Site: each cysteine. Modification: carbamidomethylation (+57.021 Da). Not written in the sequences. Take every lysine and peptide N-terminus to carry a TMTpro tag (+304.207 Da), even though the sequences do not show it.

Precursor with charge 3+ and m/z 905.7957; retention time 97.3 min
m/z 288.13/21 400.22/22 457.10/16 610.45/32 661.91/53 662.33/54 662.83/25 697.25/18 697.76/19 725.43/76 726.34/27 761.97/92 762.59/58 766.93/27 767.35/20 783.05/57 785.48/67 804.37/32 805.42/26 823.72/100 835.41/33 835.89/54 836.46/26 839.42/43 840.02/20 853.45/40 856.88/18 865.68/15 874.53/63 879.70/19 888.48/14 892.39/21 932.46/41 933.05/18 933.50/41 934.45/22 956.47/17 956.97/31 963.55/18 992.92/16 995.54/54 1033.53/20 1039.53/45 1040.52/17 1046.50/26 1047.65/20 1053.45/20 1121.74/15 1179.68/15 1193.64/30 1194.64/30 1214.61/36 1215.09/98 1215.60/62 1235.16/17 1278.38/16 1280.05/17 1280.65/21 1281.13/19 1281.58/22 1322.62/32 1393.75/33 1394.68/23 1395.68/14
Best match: SRGPYAALSDAEFIEACVADLR [very likely, 90%]
Mods: only the fixed ones
Formula: C112[13C]7H188N30[15N]2O38S
Theoretical neutral mass: 2714.3659 Da
Error: -0.2 ppm
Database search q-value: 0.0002
Protein match: alanine--glyoxylate transaminase (KY5_6702, A0A291QIU6)
Protein positions: 170-191
Taxon: Streptomyces formicae
Observed mass: 2714.365 Da
Matched peaks: 1215.09 is b20(2+), 761.97 is b12(2+), 835.89 is b13(2+), 661.91 is y11(2+) or b10(2+), 933.50 is y8, 1393.75 is b11 or y12, 804.37 is y7, 1322.62 is y11, 956.97 is b15(2+), 1193.64 is y10, 1046.50 is y9, 934.45 is y8 13C, 892.39 is b14(2+), 288.13 is y2, 1047.65 is y9 13C, 697.25 is y12(2+) or b11(2+), 1121.74 is b18(2+), 1179.68 is a9

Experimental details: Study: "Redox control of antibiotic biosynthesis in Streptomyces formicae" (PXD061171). Sample species: Streptomyces formicae. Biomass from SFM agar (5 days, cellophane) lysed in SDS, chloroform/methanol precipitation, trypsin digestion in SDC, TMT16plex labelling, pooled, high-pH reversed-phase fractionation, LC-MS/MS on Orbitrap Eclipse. The sample: material: whole-cell biomass; medium: SFM agar; time: 5 days growth. Digestion protease: trypsin. Instrument: Orbitrap Eclipse, CID. Fragment m/z values are accurate only to about 0.5.